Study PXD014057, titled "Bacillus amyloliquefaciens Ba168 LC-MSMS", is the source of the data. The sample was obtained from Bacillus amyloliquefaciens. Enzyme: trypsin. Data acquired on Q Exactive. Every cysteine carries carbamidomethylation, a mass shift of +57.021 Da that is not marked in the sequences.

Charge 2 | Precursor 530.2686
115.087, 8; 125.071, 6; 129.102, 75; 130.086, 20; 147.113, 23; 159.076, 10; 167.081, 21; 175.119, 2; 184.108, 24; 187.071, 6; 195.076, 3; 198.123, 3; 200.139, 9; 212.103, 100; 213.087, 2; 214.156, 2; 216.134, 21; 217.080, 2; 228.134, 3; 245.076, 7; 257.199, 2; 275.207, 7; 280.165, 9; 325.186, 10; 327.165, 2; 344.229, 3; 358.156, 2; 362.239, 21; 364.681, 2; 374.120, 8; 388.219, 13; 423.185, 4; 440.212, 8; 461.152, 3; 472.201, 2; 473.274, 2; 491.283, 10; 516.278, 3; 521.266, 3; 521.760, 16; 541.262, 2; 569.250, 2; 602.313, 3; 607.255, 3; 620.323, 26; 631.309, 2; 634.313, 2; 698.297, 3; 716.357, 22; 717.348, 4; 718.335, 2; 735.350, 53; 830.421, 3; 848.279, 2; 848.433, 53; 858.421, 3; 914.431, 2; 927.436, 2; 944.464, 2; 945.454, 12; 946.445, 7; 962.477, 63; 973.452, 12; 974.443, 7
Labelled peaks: y1 at 147.11; y2 at 275.21; y3 at 362.24; y4 at 491.28; y5 at 620.32; y6 at 735.35; y7 at 848.43; y8 at 962.48; b2 at 212.10; b3 at 325.19; b4 at 440.21; b5 at 569.25; b6 at 698.30; y1-H2O at 129.10; y1-NH3 at 130.09; y3-H2O at 344.23; y4-H2O at 473.27; y5-H2O at 602.31; y7-H2O at 830.42; y8-H2O at 944.46; y8-NH3 at 945.45; b2-NH3 at 195.08; b4-NH3 at 423.19; a2 at 184.11; a5 at 541.26; p-H2O 2+ at 521.27; p-NH3 2+ at 521.76; internal SK-H2O at 198.12; internal NI-CO at 200.14; internal SK at 216.13; internal ES at 217.08; internal NI at 228.13; internal DE at 245.08; internal DEE at 374.12; internal DEES at 461.15; internal NIDE at 472.20
Ranking:
1. PNIDEESKK	confident, 99%
Mods: none
Elemental formula: C44H74N12O18
Calculated monoisotopic mass: 1058.5244 Da
Matched intensity: 79%
Protein match: Small ribosomal subunit protein bS6 (rpsF, A0A9Q3LKQ6)
Residues: 12-20
Measured neutral mass: 1058.523 Da